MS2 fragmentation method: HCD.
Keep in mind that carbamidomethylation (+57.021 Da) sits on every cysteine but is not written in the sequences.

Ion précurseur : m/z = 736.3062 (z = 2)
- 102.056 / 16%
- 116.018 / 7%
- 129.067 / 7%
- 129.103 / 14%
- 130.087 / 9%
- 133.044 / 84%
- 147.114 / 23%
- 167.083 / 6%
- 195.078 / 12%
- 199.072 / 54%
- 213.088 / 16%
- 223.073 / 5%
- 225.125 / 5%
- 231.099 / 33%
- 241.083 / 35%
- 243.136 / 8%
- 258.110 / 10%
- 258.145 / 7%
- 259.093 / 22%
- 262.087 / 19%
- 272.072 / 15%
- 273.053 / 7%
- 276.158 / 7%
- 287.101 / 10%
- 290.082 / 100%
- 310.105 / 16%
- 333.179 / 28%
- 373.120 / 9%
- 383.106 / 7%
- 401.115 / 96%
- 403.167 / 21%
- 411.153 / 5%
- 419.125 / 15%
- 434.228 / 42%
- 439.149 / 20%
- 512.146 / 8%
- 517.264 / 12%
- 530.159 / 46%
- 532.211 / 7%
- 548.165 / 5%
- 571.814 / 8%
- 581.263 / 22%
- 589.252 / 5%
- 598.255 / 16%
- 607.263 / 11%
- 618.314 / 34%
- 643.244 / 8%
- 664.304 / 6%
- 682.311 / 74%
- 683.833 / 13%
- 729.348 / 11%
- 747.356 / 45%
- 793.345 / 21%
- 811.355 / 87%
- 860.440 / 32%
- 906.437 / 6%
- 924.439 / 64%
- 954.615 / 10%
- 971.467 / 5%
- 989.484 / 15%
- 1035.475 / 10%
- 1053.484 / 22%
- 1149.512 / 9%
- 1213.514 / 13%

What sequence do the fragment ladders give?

Precursor record: m/z 736.3062 | charge 2+ | neutral mass 1470.598 Da.

y fragments, read from the C-terminus, starting with one water and one proton (19.018):
y1 147.114: +128.096 = K
y2 276.158: +129.044 = E
y3 333.179: +57.021 = G
y4 434.228: +101.049 = T
y5 581.263: +147.035 = M(+15.99)
y6 682.311: +101.048 = T
y7 811.355: +129.044 = E
y8 924.439: +113.084 = L/I
y9 1053.484: +129.045 = E
y10 1213.514: +160.030 = C(+57.02)
From the last y ion up to MH+: 258.09 = possibly E + E

b ladder (N-terminus first), start = proton (1.007):
b2 259.093: +258.086 = possibly E + E
b3 419.125: +160.032 = C(+57.02)
b4 548.165: +129.040 = E

From these steps alone: [258.086]CELETM[+15.9949]TGEK. Any L could be I.

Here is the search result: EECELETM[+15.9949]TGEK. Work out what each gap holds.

Gap 258.086 -> EE (258.085)
Its calculated mass is 1470.585 Da, and the precursor gives 1470.598.

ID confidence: almost certain, 99%
What each peak is:
102.056 a1
129.103 y1-H2O
130.087 y1-NH3
133.044 imm. C(cam)
147.114 y1
225.125 int(EL-H2O)
231.099 a2
241.083 b2-H2O
243.136 int(EL)
258.145 y2-H2O
259.093 b2
262.087 int(EC-CO)
272.072 int(EC-H2O)
276.158 y2
290.082 int(EC)
333.179 y3
401.115 b3-H2O
403.167 int(CEL)
419.125 b3
434.228 y4
517.264 y5-CH4SO
530.159 b4-H2O
532.211 int(ECEL)
548.165 b4
581.263 y5
598.255 y10-H2O++
607.263 y10++
618.314 y6-CH4SO
643.244 b5-H2O
664.304 y6-H2O
682.311 y6
747.356 y7-CH4SO
793.345 y7-H2O
811.355 y7
860.440 y8-CH4SO
906.437 y8-H2O
924.439 y8
989.484 y9-CH4SO
1035.475 y9-H2O
1053.484 y9
1149.512 y10-CH4SO
1213.514 y10